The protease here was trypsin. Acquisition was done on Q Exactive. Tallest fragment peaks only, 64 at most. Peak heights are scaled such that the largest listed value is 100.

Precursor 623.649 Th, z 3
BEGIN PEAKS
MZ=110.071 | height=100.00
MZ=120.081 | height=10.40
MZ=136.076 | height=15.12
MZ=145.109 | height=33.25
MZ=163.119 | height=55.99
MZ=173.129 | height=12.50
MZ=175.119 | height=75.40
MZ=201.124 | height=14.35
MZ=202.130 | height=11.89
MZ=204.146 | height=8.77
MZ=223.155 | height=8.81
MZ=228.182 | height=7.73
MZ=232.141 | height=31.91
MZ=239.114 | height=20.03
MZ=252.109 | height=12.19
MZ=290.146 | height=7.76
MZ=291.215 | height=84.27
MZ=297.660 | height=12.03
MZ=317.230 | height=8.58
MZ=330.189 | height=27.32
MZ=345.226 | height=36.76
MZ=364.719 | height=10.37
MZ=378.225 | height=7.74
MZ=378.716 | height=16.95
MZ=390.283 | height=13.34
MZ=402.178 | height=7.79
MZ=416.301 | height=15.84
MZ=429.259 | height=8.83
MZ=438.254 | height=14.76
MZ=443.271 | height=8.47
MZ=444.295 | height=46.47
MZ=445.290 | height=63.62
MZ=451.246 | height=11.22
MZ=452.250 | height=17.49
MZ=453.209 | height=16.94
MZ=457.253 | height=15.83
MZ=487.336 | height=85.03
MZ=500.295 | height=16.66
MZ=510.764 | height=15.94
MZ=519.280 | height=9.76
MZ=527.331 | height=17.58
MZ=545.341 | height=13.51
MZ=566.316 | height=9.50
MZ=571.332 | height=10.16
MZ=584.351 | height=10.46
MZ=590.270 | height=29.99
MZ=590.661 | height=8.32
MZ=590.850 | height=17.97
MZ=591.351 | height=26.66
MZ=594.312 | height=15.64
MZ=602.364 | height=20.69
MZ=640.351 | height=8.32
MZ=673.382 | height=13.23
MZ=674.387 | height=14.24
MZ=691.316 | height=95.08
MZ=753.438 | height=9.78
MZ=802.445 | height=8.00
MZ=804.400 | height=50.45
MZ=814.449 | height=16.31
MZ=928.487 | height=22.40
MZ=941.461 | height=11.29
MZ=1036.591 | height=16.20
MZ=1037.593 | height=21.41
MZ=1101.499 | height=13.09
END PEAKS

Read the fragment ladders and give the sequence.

The precursor's neutral mass is 1867.925 Da, given m/z 623.649 and charge 3+.

y-ion ladder, read starting at the C-terminus, from H2O plus a proton (19.018):
y1 175.119: +156.101 = R
y2 290.146: +115.027 = D
y3 453.209: +163.063 = Y
y4 590.270: +137.061 = H
y5 691.316: +101.046 = T
y6 804.400: +113.084 = L/I
y7 941.461: +137.061 = H
Subtract the last y ion from the whole peptide (MH+): 927.47 = a gap of unknown composition

b fragments, read from the N-terminus, starting with one proton (1.007):
b1 232.141: +231.134 = S with the terminal +144.10
b2 345.226: +113.085 = L/I
b3 444.295: +99.069 = V
b4 545.341: +101.046 = T
b5 602.364: +57.023 = G
b7 814.449: +212.085 = a gap, perhaps D + P
b8 928.487: +114.038 = N

From these steps alone: [iTRAQ4plex]-SLVTG[gap 212.085]NHLTHYDR. Any L could be I.

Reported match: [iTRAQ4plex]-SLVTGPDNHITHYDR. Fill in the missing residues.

Gap 212.085 -> PD (212.080)
The peptide's calculated mass is 1867.930 Da.

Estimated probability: 99%
Peak assignments: 175.119 y1, 290.146 y2, 453.209 y3, 590.270 y4, 691.316 y5, 804.400 y6, 941.461 y7, 232.141 b1, 345.226 b2, 444.295 b3, 545.341 b4, 602.364 b5, 814.449 b7, 928.487 b8, 527.331 b4-H2O, 584.351 b5-H2O, 204.146 a1, 317.230 a2, 416.301 a3, 173.129 internal-VT-CO, 201.124 internal-VT, 239.114 internal-TH, 252.109 internal-NH, 402.178 internal-THY, 110.071 imm(H), 136.076 imm(Y), 145.109 whole tag